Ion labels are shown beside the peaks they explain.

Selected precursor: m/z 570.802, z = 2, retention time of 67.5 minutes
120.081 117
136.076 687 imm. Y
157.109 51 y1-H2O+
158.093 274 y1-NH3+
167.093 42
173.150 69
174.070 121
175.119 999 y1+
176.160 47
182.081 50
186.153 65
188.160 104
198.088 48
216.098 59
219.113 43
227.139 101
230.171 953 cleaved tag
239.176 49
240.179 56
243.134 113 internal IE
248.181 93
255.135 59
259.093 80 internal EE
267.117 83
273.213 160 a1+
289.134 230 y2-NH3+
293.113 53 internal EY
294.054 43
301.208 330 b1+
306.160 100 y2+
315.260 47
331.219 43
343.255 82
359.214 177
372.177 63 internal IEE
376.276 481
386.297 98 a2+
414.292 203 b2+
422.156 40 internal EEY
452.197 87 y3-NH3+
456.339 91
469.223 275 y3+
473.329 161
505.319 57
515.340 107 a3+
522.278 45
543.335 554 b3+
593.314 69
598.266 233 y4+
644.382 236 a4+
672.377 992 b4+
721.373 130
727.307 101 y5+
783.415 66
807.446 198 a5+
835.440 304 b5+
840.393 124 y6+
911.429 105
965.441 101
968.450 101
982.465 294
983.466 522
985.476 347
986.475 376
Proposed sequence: (tmt)-AIEEYMR
Probability correct: 99%
Runners-up: n/a
Share of listed intensity explained: 63% | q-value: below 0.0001 | Protein match: Ras/Rap GTPase-activating protein SynGAP (Syngap1, F6SEU4) | Neutral mass: 1139.589 Da

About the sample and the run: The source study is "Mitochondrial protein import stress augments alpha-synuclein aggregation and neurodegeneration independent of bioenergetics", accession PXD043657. Species: Mus musculus. Proteolysis: trypsin. Recorded on Orbitrap Fusion Lumos.